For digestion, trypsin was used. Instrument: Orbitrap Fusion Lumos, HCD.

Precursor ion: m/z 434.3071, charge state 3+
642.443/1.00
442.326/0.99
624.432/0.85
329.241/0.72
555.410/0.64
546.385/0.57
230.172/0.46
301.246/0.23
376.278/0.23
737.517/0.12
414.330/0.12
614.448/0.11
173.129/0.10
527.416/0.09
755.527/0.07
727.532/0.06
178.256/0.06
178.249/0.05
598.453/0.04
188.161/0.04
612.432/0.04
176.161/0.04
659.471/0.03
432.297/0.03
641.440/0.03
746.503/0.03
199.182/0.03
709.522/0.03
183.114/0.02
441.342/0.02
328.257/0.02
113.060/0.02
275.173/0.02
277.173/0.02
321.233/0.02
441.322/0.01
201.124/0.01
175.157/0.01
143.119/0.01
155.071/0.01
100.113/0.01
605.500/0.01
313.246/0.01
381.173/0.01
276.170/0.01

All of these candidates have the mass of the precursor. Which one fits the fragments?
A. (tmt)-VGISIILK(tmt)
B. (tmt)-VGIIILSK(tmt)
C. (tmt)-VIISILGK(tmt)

Answer: C ((tmt)-VIISILGK(tmt)).

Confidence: 99%
What each peak is: y(1) = 376.278, y(3) = 546.385, y(4) = 659.471, y(5) = 746.503, b(1) = 329.241, b(2) = 442.326, b(3) = 555.410, b(4) = 642.443, b(5) = 755.527, b(4)-H2O = 624.432, b(5)-H2O = 737.517, a(1) = 301.246, a(2) = 414.330, a(3) = 527.416, a(4) = 614.448, a(5) = 727.532, IS-CO internal = 173.129, IS-H2O internal = 183.114, IS internal = 201.124, whole tag = 230.172